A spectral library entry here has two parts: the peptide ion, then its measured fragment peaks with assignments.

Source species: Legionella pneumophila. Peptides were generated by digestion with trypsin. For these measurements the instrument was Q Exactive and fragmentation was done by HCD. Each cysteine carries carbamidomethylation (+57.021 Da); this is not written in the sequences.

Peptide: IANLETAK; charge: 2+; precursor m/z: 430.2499
101.0713 7
110.0716 6
129.1023 15 y1-H2O
130.0862 5 y1-NH3
147.1128 10 y1
157.1335 73 a2
173.1285 37
175.1189 11
183.1127 9
185.1284 41 b2
185.1647 6
186.0872 5 AN internal
199.1805 21
200.1393 36 y2-H2O
201.1234 10 y2-NH3
213.8636 10
215.1390 7 LE-CO internal
218.1499 9 y2
228.1342 15 NL internal
243.1340 7 LE internal
299.1710 9 b3
302.3601 7
319.1975 30 y3
357.1767 6 NLE internal
448.2400 17 y4
474.2557 12
503.2935 18
511.2516 5
561.3243 20 y5
569.3041 12
617.3253 7
631.3522 28
633.3026 18
648.3206 6
658.3406 11 y6-NH3
658.3767 13
675.3672 74 y6
729.3757 9 y7-NH3
746.4044 100 y7
754.4200 12
P(correct): 0.99

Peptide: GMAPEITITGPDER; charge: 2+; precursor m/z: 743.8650
113.0712 11
161.0743 19 a2
166.0862 14
175.1189 16 y1
189.0692 42 b2
199.1077 19 PE-CO internal
217.0641 12
227.1025 74 PE internal
229.1545 42
231.0974 18
235.0745 81
260.1061 12 b3
261.1266 16
279.1700 11
298.1395 14 APE internal
300.1186 14
304.1612 54 y2
318.1292 16
340.1865 37 PEI internal
348.1585 43
374.1011 14
423.2233 19
426.2054 13
441.2343 15 PEIT internal
447.1542 48
465.1649 43
513.2375 16
514.2521 13
550.2538 30
560.2380 23
573.2628 55 y5
578.2487 22
614.3143 29 y11(2+)
674.3103 90 y6
679.3301 16
787.3942 40 y7
888.4420 100 y8
1001.5261 45 y9
1130.5690 16 y10
1227.6213 42 y11
P(correct): 0.99

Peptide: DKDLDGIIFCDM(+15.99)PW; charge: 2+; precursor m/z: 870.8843
101.0714 4
113.0600 6
120.0810 19 Imm-F
123.0806 5
129.1024 9
130.0652 4
136.0757 7
147.1128 4
159.0917 10 Imm-W
166.0862 5
173.1284 4
201.1234 8
205.0971 9 y1
212.6367 6
226.1185 7 b2-H2O
227.1752 5 II internal
233.1647 7 IF-CO internal
244.1655 10
261.1598 6 IF internal
270.1811 6
273.1266 4
294.1811 5
302.1132 8
302.1496 100 y2
302.3660 6
313.1546 6
359.1559 6 b3
373.1505 8
389.2543 4
423.0999 11 CDM(+15.99) internal
423.1329 8 FCD internal
449.1852 5 y3
472.2403 6 b4
570.1684 13 FCDM(+15.99) internal
587.2670 9 b5
729.3777 7 a7
739.3615 6 b7-H2O
757.3730 12 b7
807.3145 4 y6-CH4SO
1268.6290 4
P(correct): 0.99